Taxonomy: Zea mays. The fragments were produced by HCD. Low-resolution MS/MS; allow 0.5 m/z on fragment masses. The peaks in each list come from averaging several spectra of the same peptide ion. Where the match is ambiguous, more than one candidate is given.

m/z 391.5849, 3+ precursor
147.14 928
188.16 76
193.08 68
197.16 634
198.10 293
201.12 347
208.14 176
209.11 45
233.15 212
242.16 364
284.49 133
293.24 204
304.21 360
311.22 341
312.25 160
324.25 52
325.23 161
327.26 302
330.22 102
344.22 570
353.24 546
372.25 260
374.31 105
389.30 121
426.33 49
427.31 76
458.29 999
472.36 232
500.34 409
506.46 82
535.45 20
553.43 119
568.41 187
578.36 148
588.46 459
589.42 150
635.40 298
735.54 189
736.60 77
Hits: {"LKPVFLQSLK": 0.90}
Chemical formula: C57H97N13O13
Backbone bonds with an ion: 4 of 9
Stretches of unproven order: L1-K2, P3-V4, L6-L9
Fragment assignments:
m/z 147.14: y1
m/z 242.16: b2
m/z 284.49: b5-H2O++
m/z 293.24: b5++
m/z 311.22: a3
m/z 330.22: y3-NH3
m/z 588.46: y5
m/z 589.42: y5 isotope
m/z 735.54: y6
m/z 736.60: y6 isotope